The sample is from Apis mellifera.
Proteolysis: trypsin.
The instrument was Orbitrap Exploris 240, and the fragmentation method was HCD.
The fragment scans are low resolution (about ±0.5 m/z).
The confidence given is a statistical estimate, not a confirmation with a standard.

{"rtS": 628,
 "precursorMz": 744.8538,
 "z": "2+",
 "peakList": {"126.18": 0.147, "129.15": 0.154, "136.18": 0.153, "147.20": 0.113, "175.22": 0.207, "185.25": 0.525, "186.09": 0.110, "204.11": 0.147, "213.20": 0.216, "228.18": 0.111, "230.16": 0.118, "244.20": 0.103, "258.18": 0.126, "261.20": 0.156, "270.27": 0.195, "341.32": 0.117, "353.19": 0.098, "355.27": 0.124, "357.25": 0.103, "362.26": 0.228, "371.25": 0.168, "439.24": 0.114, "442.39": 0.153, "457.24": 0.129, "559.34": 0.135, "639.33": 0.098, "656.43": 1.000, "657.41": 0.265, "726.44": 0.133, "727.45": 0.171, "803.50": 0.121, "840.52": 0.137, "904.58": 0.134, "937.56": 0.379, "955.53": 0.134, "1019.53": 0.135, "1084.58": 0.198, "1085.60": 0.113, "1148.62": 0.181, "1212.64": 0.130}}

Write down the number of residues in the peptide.
Length: 13 residues.

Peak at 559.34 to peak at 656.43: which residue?
The step is 97.09; proline (P) has residue mass 97.05 and matches it.

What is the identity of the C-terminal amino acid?
Arginine, symbol R.

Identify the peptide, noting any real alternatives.
IVQEDTM[Oxidation]PPTGER
Chance of being right: 99%

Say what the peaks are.
y6	656.43
a2	185.25
y6 13C	657.41
b2	213.20
y1	175.22
y10	1148.62
a4	442.39
y5	559.34
y9	1019.53
y8	904.58
y7	803.50
b3	341.32

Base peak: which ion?
The peak at m/z 656.43 comes from y6, that is, the last 6 residues (PPTGER), charge 1+.